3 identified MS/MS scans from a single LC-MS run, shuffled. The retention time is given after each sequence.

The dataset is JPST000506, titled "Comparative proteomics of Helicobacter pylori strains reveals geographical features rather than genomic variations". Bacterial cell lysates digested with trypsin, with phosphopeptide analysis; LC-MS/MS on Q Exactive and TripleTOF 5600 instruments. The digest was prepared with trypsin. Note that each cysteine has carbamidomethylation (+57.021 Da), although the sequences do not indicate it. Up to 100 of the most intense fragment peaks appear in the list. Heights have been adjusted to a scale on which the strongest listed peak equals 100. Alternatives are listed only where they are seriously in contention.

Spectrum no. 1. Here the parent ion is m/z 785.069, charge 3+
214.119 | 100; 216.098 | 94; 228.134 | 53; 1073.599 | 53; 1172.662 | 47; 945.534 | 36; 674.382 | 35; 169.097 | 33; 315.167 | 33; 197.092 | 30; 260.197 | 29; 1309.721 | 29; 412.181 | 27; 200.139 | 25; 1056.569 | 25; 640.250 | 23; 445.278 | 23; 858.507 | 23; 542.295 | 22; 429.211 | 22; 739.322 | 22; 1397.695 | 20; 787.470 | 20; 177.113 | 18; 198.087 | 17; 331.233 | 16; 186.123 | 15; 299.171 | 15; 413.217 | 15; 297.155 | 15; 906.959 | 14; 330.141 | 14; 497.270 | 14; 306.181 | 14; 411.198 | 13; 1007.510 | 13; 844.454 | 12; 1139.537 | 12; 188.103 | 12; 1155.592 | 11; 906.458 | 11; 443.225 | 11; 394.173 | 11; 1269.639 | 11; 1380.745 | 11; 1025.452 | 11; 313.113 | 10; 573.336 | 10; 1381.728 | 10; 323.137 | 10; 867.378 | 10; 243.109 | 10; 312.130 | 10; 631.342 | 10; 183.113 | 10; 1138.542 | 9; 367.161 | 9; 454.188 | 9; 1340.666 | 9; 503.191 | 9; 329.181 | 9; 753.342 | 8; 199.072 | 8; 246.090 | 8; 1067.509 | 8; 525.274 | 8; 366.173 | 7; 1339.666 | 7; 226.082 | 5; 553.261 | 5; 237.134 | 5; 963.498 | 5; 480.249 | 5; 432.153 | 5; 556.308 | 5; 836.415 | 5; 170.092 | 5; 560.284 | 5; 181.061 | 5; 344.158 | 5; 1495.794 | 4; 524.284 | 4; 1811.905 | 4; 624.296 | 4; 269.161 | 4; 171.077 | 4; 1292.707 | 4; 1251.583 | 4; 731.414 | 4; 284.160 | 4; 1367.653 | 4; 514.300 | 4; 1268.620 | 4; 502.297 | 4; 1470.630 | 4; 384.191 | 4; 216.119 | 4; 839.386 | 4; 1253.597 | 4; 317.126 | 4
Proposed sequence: VNTNINAMN[Deamidated]AHVQSALTQNALK, 0.85; else VNTNIN[Deamidated]AMNAHVQSALTQNALK, 0.10
The fragments leave the site open.
What each peak is (top candidate): b2 214.119, NT internal 216.098, NI internal 228.134, y10 1073.599, y11 1172.662, y9 945.534, y6 674.382, b3 315.167, b2-17 197.092, y2 260.197, y12 1309.721, b4-17 412.181, NI-28 internal 200.139, y10-17 1056.569, y4 445.278, y8 858.507, b5 542.295, b4 429.211, y7 787.470, NT-18 internal 198.087, y3 331.233, a2 186.123, INA internal 299.171, NINA internal 413.217, b3-18 297.155, y17^2+ isotope 906.959, NTN internal 330.141, b4-18 411.198, NT-28 internal 188.103, y17^2+ 906.458, NTNI internal 443.225, y13 1380.745, y5 573.336, QN internal 243.109, NTN-18 internal 312.130, y6-17^2+ 329.181, b5-17 525.274, HV internal 237.134, NAMN[Deamidated] internal 432.153, y5-17 556.308, TQN internal 344.158, y14 1495.794, b5-18 524.284, y17 1811.905, y12-17 1292.707, a5 514.300, NAM internal 317.126
Recorded at 69.3 min

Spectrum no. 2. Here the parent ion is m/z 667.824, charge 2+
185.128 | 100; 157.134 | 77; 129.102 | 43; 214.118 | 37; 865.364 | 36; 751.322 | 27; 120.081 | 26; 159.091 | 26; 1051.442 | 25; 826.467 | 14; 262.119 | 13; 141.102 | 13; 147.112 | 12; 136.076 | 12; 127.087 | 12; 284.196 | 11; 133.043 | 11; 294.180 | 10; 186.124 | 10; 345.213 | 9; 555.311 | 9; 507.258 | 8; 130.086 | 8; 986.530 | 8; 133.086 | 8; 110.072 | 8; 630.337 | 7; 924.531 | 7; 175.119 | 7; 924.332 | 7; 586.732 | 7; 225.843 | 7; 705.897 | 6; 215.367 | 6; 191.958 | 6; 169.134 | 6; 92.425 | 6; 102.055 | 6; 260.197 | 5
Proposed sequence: AIVWNN[Deamidated]ETMGAK, 0.90
What each peak is: b2 185.128, a2 157.134, y1-18 129.102, y8 865.364, y7 751.322, immonium W 159.091, y9 1051.442, y1 147.112, b3 284.196, y5 507.258, y1-17 130.086, immonium E 102.055
Recorded at 28.5 min

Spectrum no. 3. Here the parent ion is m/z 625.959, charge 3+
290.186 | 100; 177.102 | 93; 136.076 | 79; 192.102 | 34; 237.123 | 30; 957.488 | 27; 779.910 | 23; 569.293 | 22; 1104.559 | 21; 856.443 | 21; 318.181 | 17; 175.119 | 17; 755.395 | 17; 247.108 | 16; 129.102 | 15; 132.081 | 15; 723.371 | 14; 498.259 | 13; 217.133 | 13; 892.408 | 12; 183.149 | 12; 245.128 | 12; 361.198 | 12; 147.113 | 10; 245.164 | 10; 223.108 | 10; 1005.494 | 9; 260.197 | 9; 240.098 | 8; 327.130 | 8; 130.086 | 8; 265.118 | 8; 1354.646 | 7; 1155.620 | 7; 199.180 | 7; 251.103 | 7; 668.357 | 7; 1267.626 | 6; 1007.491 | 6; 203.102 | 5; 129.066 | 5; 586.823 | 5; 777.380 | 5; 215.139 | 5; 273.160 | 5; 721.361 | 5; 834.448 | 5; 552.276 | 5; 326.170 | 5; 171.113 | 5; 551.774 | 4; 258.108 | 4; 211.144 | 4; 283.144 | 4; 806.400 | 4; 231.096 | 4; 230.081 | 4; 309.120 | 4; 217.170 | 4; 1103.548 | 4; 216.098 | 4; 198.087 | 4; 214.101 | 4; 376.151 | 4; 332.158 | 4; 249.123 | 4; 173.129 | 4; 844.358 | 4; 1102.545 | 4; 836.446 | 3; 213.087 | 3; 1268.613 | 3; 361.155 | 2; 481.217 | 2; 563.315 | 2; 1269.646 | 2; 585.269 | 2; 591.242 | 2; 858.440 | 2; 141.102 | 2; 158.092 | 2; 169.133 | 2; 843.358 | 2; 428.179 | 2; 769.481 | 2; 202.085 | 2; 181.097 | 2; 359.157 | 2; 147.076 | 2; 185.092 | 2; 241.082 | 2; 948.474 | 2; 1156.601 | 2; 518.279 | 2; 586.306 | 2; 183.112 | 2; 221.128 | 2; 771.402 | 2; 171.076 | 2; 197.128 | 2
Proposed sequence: YTEQSYFTTSVAHWR, 0.99
What each peak is: immonium Y 136.076, a2 237.123, y8 957.488, y4 569.293, y9 1104.559, y7 856.443, y1 175.119, y6 755.395, b2-18 247.108, y3 498.259, y2 361.198, b2 265.118, y11 1354.646, y5 668.357, y10 1267.626, y4-17 552.276, y5-17^2+ 326.170, b3-18 376.151, b5-18 591.242, y1-17 158.092, TEQ internal 359.157
Recorded at 81.3 min